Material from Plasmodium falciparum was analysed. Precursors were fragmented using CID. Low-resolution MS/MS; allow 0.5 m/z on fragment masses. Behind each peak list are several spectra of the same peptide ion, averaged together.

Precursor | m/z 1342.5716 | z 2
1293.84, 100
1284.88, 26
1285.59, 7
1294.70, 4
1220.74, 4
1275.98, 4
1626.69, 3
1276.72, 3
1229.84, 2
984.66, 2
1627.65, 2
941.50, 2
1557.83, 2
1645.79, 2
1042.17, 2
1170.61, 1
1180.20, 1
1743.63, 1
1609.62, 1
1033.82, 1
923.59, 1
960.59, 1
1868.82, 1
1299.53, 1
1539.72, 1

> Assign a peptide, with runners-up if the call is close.
INYIDVNKS(ph)EEENDEENIDGHK - secure

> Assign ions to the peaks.
941.50: y8; 1170.61: y10; 960.59: b8; 1626.69: y14-H3PO4; 1868.82: y16-H3PO4; 984.66: y17-H3PO4++; 1645.79: b14-H3PO4; 1293.84: precursor-H3PO4++; 1627.65: y14-H3PO4 M+1

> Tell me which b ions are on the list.
b8.

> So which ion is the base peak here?
The peak at m/z 1293.84 is precursor-H3PO4++: the whole peptide after loss of phosphoric acid.

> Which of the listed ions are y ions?
y8 and y10.